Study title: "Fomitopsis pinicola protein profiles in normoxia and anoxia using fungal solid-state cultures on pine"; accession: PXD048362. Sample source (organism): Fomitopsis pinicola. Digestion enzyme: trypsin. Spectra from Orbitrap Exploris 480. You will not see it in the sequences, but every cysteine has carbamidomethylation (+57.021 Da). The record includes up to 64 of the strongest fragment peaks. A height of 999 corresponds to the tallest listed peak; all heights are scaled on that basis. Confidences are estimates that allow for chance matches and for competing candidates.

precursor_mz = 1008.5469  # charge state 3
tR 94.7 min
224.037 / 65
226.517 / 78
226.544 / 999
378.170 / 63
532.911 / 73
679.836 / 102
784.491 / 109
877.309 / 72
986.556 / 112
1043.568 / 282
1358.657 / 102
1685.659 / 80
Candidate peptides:
1. RPSVLFEGCGPGTPVSLLIGSDAPLVVSAK - about even, 60%
Precursor neutral mass: 3022.619 Da
Fragment ions:
224.037 / 65 none
226.517 / 78 none
226.544 / 999 none
378.170 / 63 none
532.911 / 73 none
679.836 / 102 b13++
784.491 / 109 y8
877.309 / 72 none
986.556 / 112 y10
1043.568 / 282 y11
1358.657 / 102 b13
1685.659 / 80 none